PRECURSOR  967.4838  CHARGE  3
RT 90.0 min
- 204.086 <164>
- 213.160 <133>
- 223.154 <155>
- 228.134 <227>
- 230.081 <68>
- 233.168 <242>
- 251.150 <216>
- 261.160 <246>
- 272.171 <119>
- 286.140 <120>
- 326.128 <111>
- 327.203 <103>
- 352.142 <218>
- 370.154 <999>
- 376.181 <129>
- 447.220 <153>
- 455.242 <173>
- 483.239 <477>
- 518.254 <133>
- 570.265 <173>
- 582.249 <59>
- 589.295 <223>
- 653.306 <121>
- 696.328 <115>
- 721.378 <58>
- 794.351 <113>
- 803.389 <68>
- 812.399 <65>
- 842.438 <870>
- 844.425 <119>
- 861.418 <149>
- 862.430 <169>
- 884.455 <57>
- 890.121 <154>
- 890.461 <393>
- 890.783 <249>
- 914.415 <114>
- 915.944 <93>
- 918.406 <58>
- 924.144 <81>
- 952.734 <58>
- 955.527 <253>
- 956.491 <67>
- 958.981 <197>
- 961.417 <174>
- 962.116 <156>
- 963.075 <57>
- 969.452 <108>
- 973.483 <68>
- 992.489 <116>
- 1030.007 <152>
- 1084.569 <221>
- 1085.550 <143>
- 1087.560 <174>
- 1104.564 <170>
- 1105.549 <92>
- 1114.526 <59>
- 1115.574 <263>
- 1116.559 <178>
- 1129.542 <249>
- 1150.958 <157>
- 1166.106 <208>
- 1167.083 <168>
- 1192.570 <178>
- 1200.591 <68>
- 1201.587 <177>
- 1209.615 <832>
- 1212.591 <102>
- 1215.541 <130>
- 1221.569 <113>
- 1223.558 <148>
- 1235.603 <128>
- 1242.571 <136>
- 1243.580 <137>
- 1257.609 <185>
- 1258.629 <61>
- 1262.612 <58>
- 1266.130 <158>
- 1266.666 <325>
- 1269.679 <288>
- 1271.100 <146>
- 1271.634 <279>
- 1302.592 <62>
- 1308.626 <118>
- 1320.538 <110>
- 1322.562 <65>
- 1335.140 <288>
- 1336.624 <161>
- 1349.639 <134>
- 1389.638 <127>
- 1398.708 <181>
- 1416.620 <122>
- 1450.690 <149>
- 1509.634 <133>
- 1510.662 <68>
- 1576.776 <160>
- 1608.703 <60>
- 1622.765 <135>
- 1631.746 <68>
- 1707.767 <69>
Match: MTHISTGGGASLEFLEGKELPGVAAANDK [confident]
Monoisotopic mass: 2899.4386 Da
Explained intensity: 45%
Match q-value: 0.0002
Measured neutral mass: 2899.430 Da
Order not shown by the fragments: M1-T2, G7-E13, G17-K18, P21-V23, N27-K29
Assigned peaks: y3 (376.181); y4 (447.220); y5 (518.254); y6 (589.295); y9 (842.438); y10 (955.527); y11 (1084.569); y13 (1269.679); y14 (1398.708); y23 2+ (1115.574); y24 2+ (1166.106); y25 2+ (1209.615); y26 2+ (1266.130); y27 3+ (890.121); b3 (370.154); b4 (483.239); b5 (570.265); b13 (1242.571); b14 (1389.638); b16 (1631.746); b19 2+ (973.483); b20 2+ (1030.007); y6-H2O 2+ (286.140); y25-H2O 2+ (1200.591); b3-H2O (352.142); b6-H2O (653.306); a4 (455.242); int(GVA) (228.134); y27 3+ isotope (890.461); b13 isotope (1243.580)

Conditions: The protease here was trypsin.